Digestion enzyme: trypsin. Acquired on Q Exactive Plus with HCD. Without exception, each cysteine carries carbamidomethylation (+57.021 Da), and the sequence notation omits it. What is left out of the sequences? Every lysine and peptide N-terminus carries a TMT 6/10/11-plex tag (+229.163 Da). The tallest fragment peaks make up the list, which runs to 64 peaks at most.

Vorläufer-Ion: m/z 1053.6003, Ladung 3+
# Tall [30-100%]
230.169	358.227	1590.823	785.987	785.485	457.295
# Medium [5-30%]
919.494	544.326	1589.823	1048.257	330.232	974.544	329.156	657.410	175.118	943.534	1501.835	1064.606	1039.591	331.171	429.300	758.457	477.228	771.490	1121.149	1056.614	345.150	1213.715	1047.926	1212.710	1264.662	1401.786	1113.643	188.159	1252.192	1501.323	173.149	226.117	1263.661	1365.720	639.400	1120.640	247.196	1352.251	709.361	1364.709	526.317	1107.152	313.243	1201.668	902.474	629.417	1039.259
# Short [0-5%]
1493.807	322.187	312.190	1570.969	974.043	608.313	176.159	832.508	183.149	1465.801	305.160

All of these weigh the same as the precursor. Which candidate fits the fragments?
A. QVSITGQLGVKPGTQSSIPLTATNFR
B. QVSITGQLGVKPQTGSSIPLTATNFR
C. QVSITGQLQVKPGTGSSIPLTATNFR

Choose B, QVSITGQLGVKPQTGSSIPLTATNFR. Ion types: b and y; matched: 18 for A, 20 for B and 15 for C.

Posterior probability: 0.99
Assigned peaks: y1 175.118 | internal-PQ 226.117 | whole tag 230.169 | y2-NH3 305.160 | internal-PLT 312.190 | y2 322.187 | a1 330.232 | b1 358.227 | a2 429.300 | b2 457.295 | b3-H2O 526.317 | b3 544.326 | y5 608.313 | a4 629.417 | b4-H2O 639.400 | b4 657.410 | y6 709.361 | b5 758.457 | b11 2+ 785.485 | b11 2+ isotope 785.987 | y8-NH3 902.474 | y8 919.494 | b7 943.534 | y16 2+ 974.043 | b8-NH3 1039.591 | precursor-NH3 3+ 1047.926 | precursor-NH3 3+ isotope 1048.257 | b8 1056.614 | b9 1113.643 | b18 2+ 1120.640 | b18 2+ isotope 1121.149 | b10 1212.710 | b10 isotope 1213.715 | y12 1263.661 | y12 isotope 1264.662 | y13 1364.709 | y13 isotope 1365.720 | y15 1589.823 | y15 isotope 1590.823